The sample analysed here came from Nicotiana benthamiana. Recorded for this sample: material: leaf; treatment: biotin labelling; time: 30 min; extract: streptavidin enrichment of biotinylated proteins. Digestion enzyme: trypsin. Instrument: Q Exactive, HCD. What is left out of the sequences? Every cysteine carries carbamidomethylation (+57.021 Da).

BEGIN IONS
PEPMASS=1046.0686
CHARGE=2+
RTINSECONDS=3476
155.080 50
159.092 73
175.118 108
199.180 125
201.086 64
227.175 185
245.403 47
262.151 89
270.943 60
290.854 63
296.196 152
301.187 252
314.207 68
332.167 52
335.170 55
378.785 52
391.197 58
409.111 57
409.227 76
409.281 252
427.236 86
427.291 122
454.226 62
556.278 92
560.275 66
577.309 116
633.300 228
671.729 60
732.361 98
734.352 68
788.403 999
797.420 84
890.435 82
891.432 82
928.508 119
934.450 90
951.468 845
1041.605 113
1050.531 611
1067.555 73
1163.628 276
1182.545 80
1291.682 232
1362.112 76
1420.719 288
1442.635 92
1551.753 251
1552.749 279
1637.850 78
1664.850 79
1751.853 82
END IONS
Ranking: {"LILSLMEQLVYPNPAAYR": 0.99}
Mods: none | Bond coverage: 13 of 17 | Precursor neutral mass: 2090.123 Da
Matched peaks:
ion	m/z
y1	175.118
a2	199.180
b2	227.175
int(ILS-H2O)	296.196
int(ILS)	314.207
y3	409.227
b4-H2O	409.281
b4	427.291
y5-NH3	560.275
y5	577.309
y7	788.403
b8	928.508
y8-NH3	934.450
y8	951.468
b9	1041.605
y9	1050.531
y10	1163.628
y11	1291.682
y12	1420.719
y13	1551.753
y13 M+1	1552.749
y14	1664.850
y15	1751.853